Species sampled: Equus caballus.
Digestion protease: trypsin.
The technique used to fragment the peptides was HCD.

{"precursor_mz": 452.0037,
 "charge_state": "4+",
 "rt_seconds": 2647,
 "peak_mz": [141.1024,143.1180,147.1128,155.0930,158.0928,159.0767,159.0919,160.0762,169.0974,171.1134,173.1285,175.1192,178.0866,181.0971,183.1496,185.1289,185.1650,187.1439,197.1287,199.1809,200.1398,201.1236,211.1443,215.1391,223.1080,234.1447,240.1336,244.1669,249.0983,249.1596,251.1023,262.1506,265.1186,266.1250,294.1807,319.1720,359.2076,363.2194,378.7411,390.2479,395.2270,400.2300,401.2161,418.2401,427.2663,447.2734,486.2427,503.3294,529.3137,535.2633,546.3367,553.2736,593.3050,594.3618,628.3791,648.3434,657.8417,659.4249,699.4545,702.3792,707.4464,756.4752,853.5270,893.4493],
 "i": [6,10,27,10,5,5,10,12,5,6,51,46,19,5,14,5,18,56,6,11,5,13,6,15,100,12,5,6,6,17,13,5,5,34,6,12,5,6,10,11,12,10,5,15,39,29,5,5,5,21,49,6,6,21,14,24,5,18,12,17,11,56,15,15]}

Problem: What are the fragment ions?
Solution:
y1: 147.1128
y3: 390.2479
y4: 447.2734
y5: 546.3367
y6: 659.4249
y7: 756.4752
y7++: 378.7411
y8: 853.5270
y8++: 427.2663
b2: 251.1023
y5-NH3: 529.3137
a2: 223.1080
int VGSR: 400.2300

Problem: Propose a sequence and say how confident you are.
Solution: SYGQKTSSLPPIVGSRK (0.99)
Probably co-isolated: HQPTAIIAKTFK, charge 3, m/z 452.27; its peaks: b2 266.1250, y2 294.1807, y3 395.2270, b5 535.2633, y5 594.3618, b6 648.3434, y6 707.4464